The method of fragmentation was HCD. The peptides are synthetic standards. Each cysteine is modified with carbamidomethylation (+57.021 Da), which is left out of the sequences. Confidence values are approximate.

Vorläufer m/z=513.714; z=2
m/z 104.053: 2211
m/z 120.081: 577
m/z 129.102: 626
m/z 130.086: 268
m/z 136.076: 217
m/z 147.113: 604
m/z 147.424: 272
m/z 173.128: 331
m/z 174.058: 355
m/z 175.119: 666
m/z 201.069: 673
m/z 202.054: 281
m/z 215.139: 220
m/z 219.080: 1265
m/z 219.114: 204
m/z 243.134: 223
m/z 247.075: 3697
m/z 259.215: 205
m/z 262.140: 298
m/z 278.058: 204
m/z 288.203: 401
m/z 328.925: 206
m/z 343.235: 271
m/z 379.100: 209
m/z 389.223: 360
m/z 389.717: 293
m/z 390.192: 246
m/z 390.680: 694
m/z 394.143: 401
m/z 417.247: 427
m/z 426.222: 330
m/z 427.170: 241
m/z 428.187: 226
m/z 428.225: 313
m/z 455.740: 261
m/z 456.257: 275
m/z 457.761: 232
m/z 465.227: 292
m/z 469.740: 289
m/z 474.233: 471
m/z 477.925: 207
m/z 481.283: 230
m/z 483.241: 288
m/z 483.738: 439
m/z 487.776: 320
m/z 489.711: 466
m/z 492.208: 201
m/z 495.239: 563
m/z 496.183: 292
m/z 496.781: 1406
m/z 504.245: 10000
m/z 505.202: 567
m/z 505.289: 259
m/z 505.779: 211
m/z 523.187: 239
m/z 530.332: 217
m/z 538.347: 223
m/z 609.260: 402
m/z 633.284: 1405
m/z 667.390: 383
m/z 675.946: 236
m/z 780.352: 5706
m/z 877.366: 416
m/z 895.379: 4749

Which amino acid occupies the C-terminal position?
K (lysine).

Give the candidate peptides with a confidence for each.
MDFENQDK
Probability correct: 0.99

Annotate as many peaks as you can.
147.113 → y1
262.140 → y2
504.245 → y4
633.284 → y5
780.352 → y6
390.680 → y6 2+
895.379 → y7
247.075 → b2
394.143 → b3
523.187 → b4
129.102 → y1-H2O
130.086 → y1-NH3
877.366 → y7-H2O
219.080 → a2
505.202 → precursor-NH3 2+
104.053 → imm(M)
120.081 → imm(F)

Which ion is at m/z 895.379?
m/z 895.379 corresponds to y7, i.e. the last 7 residues (DFENQDK), charge 1+.

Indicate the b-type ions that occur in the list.
b2, b3 and b4.